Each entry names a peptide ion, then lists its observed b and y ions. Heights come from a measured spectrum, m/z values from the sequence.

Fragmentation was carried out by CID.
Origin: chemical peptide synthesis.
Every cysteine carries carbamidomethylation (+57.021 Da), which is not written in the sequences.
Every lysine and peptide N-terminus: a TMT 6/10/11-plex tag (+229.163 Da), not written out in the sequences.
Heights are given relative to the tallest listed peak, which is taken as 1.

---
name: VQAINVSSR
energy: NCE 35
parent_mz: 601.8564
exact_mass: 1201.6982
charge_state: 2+
masses: [175.119, 262.151, 329.239, 349.183, 448.251, 457.297, 528.334, 562.294, 641.418, 675.378, 746.416, 755.461, 854.530, 874.474, 941.562, 1028.594]
heights: [0.05, 0.04, 0.44, 0.07, 0.07, 0.30, 0.38, 0.18, 0.36, 0.17, 0.33, 0.48, 0.46, 1.00, 0.23, 0.15]
ion: ["y1", "y2", "b1", "y3", "y4", "b2", "b3", "y5", "b4", "y6", "y7", "b5", "b6", "y8", "b7", "b8"]

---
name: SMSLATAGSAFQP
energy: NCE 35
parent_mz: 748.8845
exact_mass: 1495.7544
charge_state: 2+
masses: [244.129, 391.198, 448.243, 535.275, 549.267, 606.288, 648.359, 677.325, 719.396, 778.373, 820.444, 849.410, 891.481, 948.502, 1035.534, 1106.571, 1253.640, 1381.698]
heights: [0.12, 0.12, 0.12, 0.35, 0.12, 0.24, 0.35, 0.41, 1.00, 0.12, 0.82, 0.18, 0.88, 0.24, 0.65, 0.88, 0.71, 0.18]
ion: ["y2", "y3", "b2", "b3", "y5", "y6", "b4", "y7", "b5", "y8", "b6", "y9", "b7", "b8", "b9", "b10", "b11", "b12"]

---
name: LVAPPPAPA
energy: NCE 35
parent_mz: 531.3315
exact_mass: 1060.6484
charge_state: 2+
masses: [187.108, 442.323, 452.250, 513.360, 549.303, 610.413, 620.340, 875.555]
heights: [0.38, 0.06, 0.02, 0.18, 0.14, 0.02, 0.05, 1.00]
ion: ["y2", "b2", "y5", "b3", "y6", "b4", "y7", "b7"]